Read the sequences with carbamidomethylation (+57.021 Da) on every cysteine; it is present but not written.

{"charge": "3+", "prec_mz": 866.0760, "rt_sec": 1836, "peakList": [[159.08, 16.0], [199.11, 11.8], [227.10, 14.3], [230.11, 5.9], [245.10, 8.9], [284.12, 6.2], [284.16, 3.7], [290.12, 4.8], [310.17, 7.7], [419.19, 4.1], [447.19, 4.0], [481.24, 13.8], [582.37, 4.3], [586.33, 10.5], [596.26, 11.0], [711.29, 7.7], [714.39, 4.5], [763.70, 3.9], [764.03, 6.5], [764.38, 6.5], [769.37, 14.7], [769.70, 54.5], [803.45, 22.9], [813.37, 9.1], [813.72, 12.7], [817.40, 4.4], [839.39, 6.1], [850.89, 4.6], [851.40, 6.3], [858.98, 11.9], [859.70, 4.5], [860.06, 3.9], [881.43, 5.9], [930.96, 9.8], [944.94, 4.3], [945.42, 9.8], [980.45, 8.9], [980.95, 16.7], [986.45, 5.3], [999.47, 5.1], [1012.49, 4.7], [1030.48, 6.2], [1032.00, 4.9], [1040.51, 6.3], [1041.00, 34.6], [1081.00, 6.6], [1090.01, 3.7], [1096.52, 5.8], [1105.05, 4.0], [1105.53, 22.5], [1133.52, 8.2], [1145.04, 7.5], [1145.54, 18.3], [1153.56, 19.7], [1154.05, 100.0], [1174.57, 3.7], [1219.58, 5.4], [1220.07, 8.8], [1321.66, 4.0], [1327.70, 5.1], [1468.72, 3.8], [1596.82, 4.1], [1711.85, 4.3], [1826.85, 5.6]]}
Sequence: SAMPEGYVQ[Deamidated]ERTIFFKDDGNYK (likely)
Precursor neutral mass: 2595.206 Da
Annotation: 159.08 [b2] | 199.11 [internal PE-CO] | 227.10 [internal PE] | 284.12 [internal PEG] | 290.12 [b3] | 310.17 [y2] | 447.19 [internal PEGY] | 481.24 [y4] | 596.26 [y5] | 711.29 [y6] | 769.70 [y19+++] | 839.39 [y7] | 860.06 [prec-H2O+++] | 881.43 [y14++] | 930.96 [y15++] | 986.45 [y8] | 1012.49 [y16++] | 1032.00 [y17-H2O++] | 1041.00 [y17++] | 1096.52 [y18-H2O++] | 1105.53 [y18++] | 1133.52 [y9] | 1145.04 [y19-H2O++] | 1145.54 [y19-NH3++] | 1154.05 [y19++] | 1219.58 [y20++] | 1220.07 [y20++ 13C]

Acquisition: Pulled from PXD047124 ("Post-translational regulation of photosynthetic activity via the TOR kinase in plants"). Derived from Nicotiana benthamiana. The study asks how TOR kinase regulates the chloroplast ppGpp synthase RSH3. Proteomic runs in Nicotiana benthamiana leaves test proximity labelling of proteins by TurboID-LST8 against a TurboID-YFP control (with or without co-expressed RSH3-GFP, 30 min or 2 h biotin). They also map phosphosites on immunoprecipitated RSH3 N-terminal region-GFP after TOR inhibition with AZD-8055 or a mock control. The sample: material: leaf; treatment: vehicle (DMSO). The protein sample was treated with trypsin for digestion. Recorded with HCD fragmentation (instrument: Q Exactive).